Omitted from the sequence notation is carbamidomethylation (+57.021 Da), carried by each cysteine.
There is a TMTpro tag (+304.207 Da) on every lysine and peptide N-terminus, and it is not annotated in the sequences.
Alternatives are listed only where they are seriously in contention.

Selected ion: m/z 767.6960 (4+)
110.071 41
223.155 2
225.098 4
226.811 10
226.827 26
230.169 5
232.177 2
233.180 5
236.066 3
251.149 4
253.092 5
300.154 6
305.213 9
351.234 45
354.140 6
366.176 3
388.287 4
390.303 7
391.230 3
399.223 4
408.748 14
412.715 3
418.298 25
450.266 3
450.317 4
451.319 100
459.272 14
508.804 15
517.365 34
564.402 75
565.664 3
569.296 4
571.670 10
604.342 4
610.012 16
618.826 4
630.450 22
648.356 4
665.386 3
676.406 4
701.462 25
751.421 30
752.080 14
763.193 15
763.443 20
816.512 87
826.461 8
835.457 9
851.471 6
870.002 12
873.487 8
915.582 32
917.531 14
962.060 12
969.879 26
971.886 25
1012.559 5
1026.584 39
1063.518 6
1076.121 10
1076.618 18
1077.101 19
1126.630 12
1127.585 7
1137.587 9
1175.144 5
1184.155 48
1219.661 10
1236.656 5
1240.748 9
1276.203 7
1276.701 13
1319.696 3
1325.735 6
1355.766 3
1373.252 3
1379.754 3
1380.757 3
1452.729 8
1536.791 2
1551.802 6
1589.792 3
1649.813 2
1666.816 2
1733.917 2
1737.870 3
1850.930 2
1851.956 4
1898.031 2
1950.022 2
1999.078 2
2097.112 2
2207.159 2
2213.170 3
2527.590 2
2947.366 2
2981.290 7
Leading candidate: LVLADVPLDDRQVLAEVTDHLK
P(correct): 99%
Modifications: only the fixed ones; Theoretical neutral mass: 3066.7574 Da; Precursor mass error: -0.8 ppm; Share of listed intensity explained: 76%; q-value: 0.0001; From protein: Alanine--tRNA ligase (alaS, P61698); Protein positions: 807-828; Organism: Bdellovibrio bacteriovorus; Stretches of unproven order: A4-D5, P7-L8, R11-V13, L14-A15
Assigned peaks:
- 110.071: H immonium
- 223.155: internal HL-CO
- 225.098: internal DH-CO
- 251.149: internal HL
- 253.092: internal DH
- 300.154: internal LAD
- 305.213: intact tag
- 351.234: y3^2+
- 354.140: internal TDH
- 366.176: internal DHL
- 390.303: a1
- 399.223: internal VLAD
- 408.748: y4^2+
- 418.298: b1
- 450.266: y5-H2O^2+
- 451.319: y1
- 459.272: y5^2+
- 508.804: y6^2+
- 517.365: b2
- 564.402: y2
- 571.670: y12^3+
- 610.012: y13^3+
- 630.450: b3
- 648.356: y14^3+
- 665.386: y9^2+
- 701.462: y3
- 751.421: y17^3+
- 763.193: parent-H2O^4+
- 763.443: parent-NH3^4+
- 816.512: b5
- 835.457: b20^3+
- 870.002: b13^2+
- 915.582: b6
- 917.531: y5
- 962.060: b15^2+
- 1026.584: b16^2+
- 1076.121: b17^2+
- 1076.618: b17^2+ 13C
- 1077.101: y16^2+
- 1175.144: b19-H2O^2+
- 1184.155: b19^2+
- 1219.661: y19^2+
- 1240.748: b9
- 1276.203: y20^2+
- 1276.701: y20^2+ 13C
- 1325.735: y21^2+
- 1355.766: b10

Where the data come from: Derived from Bdellovibrio bacteriovorus HD100. Experimental condition: strain: HD100 and K-12 MG1655; material: cell pellet; genotype: wild type; medium: Ca/HEPES buffer. Digestion was done with trypsin. Acquisition instrument: Orbitrap Fusion Lumos.